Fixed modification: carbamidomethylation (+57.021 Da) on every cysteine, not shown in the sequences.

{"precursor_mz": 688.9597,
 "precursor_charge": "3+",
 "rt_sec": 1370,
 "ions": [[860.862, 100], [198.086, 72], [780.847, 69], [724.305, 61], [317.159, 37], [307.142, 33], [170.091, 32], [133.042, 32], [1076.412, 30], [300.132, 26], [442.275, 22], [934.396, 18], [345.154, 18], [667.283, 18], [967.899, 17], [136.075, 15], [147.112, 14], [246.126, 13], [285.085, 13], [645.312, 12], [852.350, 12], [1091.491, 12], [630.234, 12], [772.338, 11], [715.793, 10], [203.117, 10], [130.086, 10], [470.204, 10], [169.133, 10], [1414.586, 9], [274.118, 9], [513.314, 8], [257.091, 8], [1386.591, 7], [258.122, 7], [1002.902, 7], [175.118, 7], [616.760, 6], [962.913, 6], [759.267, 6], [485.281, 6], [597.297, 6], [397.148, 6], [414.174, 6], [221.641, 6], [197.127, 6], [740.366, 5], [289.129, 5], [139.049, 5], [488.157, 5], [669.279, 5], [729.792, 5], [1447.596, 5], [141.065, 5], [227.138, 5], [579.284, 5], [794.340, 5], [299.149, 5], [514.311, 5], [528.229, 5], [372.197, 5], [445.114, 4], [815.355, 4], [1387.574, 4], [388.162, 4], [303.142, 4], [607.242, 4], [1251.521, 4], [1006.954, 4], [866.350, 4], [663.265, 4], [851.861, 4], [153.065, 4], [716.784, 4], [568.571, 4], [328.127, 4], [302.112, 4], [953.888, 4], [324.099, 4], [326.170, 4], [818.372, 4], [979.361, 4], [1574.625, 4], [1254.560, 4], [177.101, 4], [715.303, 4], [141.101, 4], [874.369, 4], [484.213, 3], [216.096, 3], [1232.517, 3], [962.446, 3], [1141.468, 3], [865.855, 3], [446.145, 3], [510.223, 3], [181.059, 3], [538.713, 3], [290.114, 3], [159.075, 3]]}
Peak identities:
147.112: y1 +K
307.142: y2 +C
470.204: y3 +Y
630.234: y4 +C
979.361: y7 +GYE
1076.412: y8 +P
538.713: y8²⁺
1232.517: y9 +R
616.760: y9²⁺
667.283: y10²⁺ +T
1447.596: y11 +N
724.305: y11²⁺
780.847: y12²⁺ +L
860.862: y13²⁺ +C
934.396: y14²⁺ +F
962.913: y15²⁺ +G
141.065: b1 +[Delta:H(2)C(2)]-N
198.086: b2 +G
345.154: b3 +F
130.086: y1-NH3
289.129: y2-H2O
290.114: y2-NH3
715.303: y11-H2O²⁺
715.793: y11-NH3²⁺
772.338: y12-NH3²⁺
851.861: y13-H2O²⁺
852.350: y13-NH3²⁺
181.059: b2-NH3
328.127: b3-NH3
488.157: b4-NH3
170.091: a2
317.159: a3
216.096: int(NT)
246.126: int(CL-CO)
274.118: int(CL)
324.099: int(CY)
372.197: int(NTR)
388.162: int(CLN)
485.281: int(LNTR)
133.042: imm. C(cam)
136.075: imm. Y
Hits:
- [Delta:H(2)C(2)]-NGFCLNTRPGYECYCK [80%]

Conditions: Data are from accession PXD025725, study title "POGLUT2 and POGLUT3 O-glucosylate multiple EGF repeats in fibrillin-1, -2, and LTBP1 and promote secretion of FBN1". The sample analysed here came from Homo sapiens. Sample details: strain: HEK293T; material: recombinant protein purified from conditioned medium; genotype: wild type; protein: LTBP1. The digest was prepared with trypsin. Recorded with HCD fragmentation (instrument: Q Exactive).